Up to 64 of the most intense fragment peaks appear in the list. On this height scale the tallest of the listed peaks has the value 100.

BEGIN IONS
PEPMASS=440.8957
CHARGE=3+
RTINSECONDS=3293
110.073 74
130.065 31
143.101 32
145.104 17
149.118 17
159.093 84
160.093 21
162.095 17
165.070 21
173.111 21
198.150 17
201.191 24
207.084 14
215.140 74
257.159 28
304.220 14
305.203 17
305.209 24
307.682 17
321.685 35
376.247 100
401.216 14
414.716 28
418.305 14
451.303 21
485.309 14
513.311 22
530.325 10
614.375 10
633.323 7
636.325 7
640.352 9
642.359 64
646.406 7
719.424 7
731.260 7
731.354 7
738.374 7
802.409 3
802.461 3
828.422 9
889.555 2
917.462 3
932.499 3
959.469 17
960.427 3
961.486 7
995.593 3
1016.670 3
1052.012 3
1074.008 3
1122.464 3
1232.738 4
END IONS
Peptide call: [+304.2054]-AHEWMFPV
Match confidence: secure
Alternative assignments: n/a
Modified residues: an iTRAQ 8-plex tag on the N-terminus
Error: +1.0 ppm
Intensity explained: 53%
Backbone bonds with an ion: 6 of 7
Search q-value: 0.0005
Organism: Homo sapiens
Observed mass: 1319.665 Da
Fragment ions: 110.073 [immonium H] | 159.093 [immonium W] | 215.140 [y2] | 257.159 [b2^2+] | 321.685 [b3^2+] | 376.247 [b1] | 414.716 [b4^2+] | 485.309 [a2] | 513.311 [b2] | 642.359 [b3] | 828.422 [b4] | 959.469 [b5]

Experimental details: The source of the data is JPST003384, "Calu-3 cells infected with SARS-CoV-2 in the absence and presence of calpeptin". Organism(s): Homo sapiens. Experimental condition: strain: Calu-3; material: cells. Protein digestion was performed with trypsin. Note that the instrument was TripleTOF 5600.